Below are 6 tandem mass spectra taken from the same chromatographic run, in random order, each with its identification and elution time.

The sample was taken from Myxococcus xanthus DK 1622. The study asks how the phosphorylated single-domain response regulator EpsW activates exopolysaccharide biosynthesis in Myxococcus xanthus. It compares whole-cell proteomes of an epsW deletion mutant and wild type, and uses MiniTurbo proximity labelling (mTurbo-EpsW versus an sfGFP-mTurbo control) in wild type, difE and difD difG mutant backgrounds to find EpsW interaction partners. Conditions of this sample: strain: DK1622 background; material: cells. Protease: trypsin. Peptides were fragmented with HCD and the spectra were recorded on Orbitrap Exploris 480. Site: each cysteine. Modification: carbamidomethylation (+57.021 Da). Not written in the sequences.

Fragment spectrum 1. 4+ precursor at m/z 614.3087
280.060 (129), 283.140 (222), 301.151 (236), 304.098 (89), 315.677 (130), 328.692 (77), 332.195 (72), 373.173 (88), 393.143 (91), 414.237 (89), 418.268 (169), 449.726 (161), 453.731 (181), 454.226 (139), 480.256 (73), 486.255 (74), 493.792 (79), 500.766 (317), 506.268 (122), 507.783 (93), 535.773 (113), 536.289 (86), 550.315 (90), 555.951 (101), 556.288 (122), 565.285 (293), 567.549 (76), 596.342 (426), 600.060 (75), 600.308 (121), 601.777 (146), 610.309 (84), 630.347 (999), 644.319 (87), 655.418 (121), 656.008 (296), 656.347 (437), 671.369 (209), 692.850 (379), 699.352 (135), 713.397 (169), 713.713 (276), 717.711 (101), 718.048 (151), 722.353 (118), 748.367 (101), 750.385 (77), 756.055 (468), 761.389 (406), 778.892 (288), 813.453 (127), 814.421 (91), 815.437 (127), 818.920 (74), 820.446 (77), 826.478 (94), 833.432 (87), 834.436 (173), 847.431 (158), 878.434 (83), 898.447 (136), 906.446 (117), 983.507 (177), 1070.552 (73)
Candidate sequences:
1. GMDGKPIKDQPFELHMPDGTIK (confidence 0.99)
Peak identities: [(301.151, "DGK internal"), (304.098, "b3"), (315.677, "y6++"), (418.268, "y4"), (449.726, "y8++"), (506.268, "y9++"), (535.773, "b10++"), (565.285, "b15+++"), (630.347, "y6"), (644.319, "y11++"), (656.008, "y17+++"), (656.347, "y17+++ 13C"), (692.850, "y12++"), (699.352, "b7"), (717.711, "y19+++"), (718.048, "y19+++ 13C"), (722.353, "b13++"), (748.367, "y13-NH3++"), (756.055, "y20+++"), (761.389, "y7"), (778.892, "b14++"), (847.431, "b15++"), (878.434, "y15++"), (898.447, "y8"), (983.507, "y17++")]
tR = 23.4 min

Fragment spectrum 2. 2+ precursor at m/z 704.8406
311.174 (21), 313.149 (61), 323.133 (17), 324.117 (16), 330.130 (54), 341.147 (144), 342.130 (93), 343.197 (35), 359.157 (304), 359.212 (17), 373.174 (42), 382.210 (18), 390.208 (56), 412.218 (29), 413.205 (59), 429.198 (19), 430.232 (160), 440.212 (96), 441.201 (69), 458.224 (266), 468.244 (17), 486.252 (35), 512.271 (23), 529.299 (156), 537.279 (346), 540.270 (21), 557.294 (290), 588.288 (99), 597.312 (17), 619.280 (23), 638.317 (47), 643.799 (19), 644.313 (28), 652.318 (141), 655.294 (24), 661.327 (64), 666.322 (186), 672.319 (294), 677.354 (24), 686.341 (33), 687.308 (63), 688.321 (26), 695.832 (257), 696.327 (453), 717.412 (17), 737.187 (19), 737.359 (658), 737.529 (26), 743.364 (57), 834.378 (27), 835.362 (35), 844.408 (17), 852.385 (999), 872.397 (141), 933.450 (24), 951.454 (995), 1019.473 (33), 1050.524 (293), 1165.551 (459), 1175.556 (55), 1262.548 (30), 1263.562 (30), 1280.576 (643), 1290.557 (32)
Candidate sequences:
1. KDDVVDAEFRQS (confidence 0.99)
Peak identities: [(330.130, "DDV internal"), (341.147, "b3-H2O"), (342.130, "b3-NH3"), (359.157, "b3"), (390.208, "y3"), (429.198, "DDVV internal"), (430.232, "a4"), (440.212, "b4-H2O"), (441.201, "b4-NH3"), (458.224, "b4"), (529.299, "a5"), (537.279, "y4"), (540.270, "b5-NH3"), (557.294, "b5"), (588.288, "b10++"), (643.799, "b11-NH3++"), (652.318, "b11++"), (655.294, "b6-NH3"), (666.322, "y5"), (672.319, "b6"), (695.832, "prec-H2O++"), (696.327, "prec-NH3++"), (737.359, "y6"), (743.364, "b7"), (834.378, "y7-H2O"), (835.362, "y7-NH3"), (844.408, "a8"), (852.385, "y7"), (872.397, "b8"), (933.450, "y8-H2O"), (951.454, "y8"), (1019.473, "b9"), (1050.524, "y9"), (1165.551, "y10"), (1280.576, "y11")]
tR = 15.4 min

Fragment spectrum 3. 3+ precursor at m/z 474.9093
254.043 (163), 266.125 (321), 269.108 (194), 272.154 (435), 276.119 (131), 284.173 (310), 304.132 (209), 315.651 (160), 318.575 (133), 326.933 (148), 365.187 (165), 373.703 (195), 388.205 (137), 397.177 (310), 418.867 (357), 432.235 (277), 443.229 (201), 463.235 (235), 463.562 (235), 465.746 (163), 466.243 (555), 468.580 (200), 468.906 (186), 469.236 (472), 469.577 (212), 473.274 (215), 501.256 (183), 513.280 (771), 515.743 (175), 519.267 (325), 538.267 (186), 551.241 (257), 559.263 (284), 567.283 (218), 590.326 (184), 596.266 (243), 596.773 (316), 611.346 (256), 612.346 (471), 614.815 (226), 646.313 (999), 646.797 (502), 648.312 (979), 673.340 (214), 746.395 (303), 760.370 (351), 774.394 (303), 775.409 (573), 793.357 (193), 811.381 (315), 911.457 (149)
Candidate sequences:
1. RFQSEYVTQHK (confidence 0.99)
Peak identities: [(284.173, "y2"), (315.651, "b5-H2O++"), (388.205, "y6++"), (432.235, "b3"), (466.243, "VTQH internal"), (468.906, "prec-H2O+++"), (469.236, "prec-NH3+++"), (501.256, "b4-H2O"), (513.280, "y4"), (519.267, "b4"), (612.346, "y5"), (648.312, "b5"), (775.409, "y6"), (793.357, "b6-H2O"), (811.381, "b6")]
tR = 9.0 min

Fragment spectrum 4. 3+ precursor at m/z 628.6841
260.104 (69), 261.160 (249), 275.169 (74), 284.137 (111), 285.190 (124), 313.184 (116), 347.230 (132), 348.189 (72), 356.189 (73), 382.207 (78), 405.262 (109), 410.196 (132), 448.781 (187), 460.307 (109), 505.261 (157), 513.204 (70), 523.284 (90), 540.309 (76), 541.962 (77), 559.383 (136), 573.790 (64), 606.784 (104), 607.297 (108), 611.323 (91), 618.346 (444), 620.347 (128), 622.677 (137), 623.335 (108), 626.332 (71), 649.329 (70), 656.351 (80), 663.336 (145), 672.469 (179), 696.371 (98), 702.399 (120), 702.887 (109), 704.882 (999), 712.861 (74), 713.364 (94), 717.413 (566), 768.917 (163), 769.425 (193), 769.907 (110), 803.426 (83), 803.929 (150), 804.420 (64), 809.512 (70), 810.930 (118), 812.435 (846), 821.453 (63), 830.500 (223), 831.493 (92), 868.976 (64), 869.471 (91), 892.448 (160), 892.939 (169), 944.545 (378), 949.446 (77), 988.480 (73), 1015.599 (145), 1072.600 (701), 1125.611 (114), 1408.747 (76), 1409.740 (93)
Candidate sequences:
1. FISKPWNDSHLVLTVK (confidence 0.99)
Peak identities: [(261.160, "b2"), (284.137, "PW internal"), (313.184, "SKP internal"), (347.230, "y3"), (348.189, "b3"), (405.262, "y7++"), (448.781, "y8++"), (460.307, "y4"), (513.204, "PWND internal"), (541.962, "y14+++"), (559.383, "y5"), (606.784, "b10++"), (622.677, "prec-H2O+++"), (656.351, "y11++"), (663.336, "b11++"), (672.469, "y6"), (696.371, "y12-NH3++"), (704.882, "y12++"), (712.861, "b12++"), (713.364, "b12++ 13C"), (768.917, "y13++"), (769.425, "b13++"), (803.426, "y14-H2O++"), (803.929, "y14-NH3++"), (809.512, "y7"), (810.930, "b14-H2O++"), (812.435, "y14++"), (868.976, "y15++"), (869.471, "b15++"), (988.480, "b8"), (1125.611, "y10"), (1408.747, "y12"), (1409.740, "y12 13C")]
tR = 24.6 min

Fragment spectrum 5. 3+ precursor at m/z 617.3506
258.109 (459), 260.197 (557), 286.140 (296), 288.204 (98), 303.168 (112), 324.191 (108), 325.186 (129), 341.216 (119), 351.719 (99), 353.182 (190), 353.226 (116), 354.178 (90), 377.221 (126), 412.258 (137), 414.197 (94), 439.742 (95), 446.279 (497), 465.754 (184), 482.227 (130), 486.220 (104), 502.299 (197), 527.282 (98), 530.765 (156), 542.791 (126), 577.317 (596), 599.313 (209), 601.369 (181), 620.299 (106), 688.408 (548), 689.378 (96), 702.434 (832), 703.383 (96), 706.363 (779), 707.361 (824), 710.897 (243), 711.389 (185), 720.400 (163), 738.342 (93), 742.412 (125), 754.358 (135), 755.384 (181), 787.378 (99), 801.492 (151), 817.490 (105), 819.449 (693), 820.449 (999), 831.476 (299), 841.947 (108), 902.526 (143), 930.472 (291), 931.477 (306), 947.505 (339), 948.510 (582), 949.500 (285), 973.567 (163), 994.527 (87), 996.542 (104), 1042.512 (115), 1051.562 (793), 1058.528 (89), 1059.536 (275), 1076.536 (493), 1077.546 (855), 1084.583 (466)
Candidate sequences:
1. QVIAPPDVGATLSVVEVR (confidence 0.99)
Peak identities: [(324.191, "b3-NH3"), (341.216, "b3"), (412.258, "b4"), (502.299, "y4"), (601.369, "y5"), (688.408, "y6"), (703.383, "b7-H2O"), (710.897, "y14-H2O++"), (711.389, "y14-NH3++"), (801.492, "y7"), (820.449, "b8"), (902.526, "y8"), (931.477, "b10-NH3"), (948.510, "b10"), (973.567, "y9")]
tR = 33.0 min

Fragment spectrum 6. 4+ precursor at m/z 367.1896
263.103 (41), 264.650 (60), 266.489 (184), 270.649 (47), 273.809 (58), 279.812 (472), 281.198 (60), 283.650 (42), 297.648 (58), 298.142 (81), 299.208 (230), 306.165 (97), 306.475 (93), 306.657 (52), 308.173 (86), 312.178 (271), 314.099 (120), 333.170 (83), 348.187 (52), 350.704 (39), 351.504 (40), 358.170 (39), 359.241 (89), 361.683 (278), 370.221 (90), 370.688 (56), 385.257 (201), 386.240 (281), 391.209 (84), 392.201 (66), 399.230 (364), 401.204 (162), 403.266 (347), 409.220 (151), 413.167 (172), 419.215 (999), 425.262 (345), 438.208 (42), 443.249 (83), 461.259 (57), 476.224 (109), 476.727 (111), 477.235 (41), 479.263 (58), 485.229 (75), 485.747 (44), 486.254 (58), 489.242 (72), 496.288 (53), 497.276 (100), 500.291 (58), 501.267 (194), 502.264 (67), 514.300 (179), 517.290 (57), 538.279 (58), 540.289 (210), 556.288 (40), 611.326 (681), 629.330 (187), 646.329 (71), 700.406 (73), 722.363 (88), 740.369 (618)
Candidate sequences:
1. KGLSQDPEADLHR (confidence 0.99)
Peak identities: [(270.649, "y4++"), (279.812, "y7+++"), (281.198, "b3-H2O"), (298.142, "PEA internal"), (299.208, "b3"), (306.165, "y5++"), (306.657, "b6-NH3++"), (312.178, "y2"), (361.683, "y6-H2O++"), (370.688, "y6++"), (386.240, "b4"), (413.167, "DPEA internal"), (419.215, "y7++"), (425.262, "y3"), (476.727, "y8++"), (496.288, "b5-H2O"), (497.276, "b5-NH3"), (514.300, "b5"), (540.289, "y4"), (611.326, "y5"), (629.330, "b6"), (722.363, "y6-H2O"), (740.369, "y6")]
tR = 12.4 min